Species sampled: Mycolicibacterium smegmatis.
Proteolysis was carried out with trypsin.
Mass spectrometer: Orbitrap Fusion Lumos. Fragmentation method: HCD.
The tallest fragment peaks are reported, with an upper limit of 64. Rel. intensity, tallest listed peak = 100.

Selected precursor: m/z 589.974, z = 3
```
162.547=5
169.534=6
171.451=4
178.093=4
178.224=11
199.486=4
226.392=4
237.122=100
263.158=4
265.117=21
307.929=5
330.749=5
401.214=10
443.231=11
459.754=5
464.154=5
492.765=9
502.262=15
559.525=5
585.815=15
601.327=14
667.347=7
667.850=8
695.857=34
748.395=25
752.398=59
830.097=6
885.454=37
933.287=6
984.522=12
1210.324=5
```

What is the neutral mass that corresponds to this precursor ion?
1766.900 Da, found by subtracting 1.00728 from the m/z and multiplying the difference by 3.

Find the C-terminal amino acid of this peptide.
Residue: arginine (R).

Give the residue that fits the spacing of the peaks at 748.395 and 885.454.
They sit 137.059 apart, and that matches histidine (H) (residue mass 137.059).

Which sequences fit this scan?
- TYLGYSVVHFVTPER, 0.99

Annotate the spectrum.
237.122 [a2] | 265.117 [b2] | 401.214 [y3] | 443.231 [y7++] | 492.765 [y8++] | 502.262 [y4] | 585.815 [y10++] | 601.327 [y5] | 667.347 [y11++] | 667.850 [y11++ iso1] | 695.857 [y12++] | 748.395 [y6] | 752.398 [y13++] | 885.454 [y7] | 984.522 [y8]

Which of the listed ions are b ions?
b2.

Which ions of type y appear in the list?
y3, y4, y5, y6, y7, y8, y10, y11, y12 and y13.

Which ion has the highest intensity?
That peak, m/z 237.122, is a2: the first 2 residues (TY), charge 1+, minus CO.

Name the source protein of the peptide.
Propane 2-monooxygenase operon transcriptional activator MimR (mimR, A0QTU7), residues 355 to 369.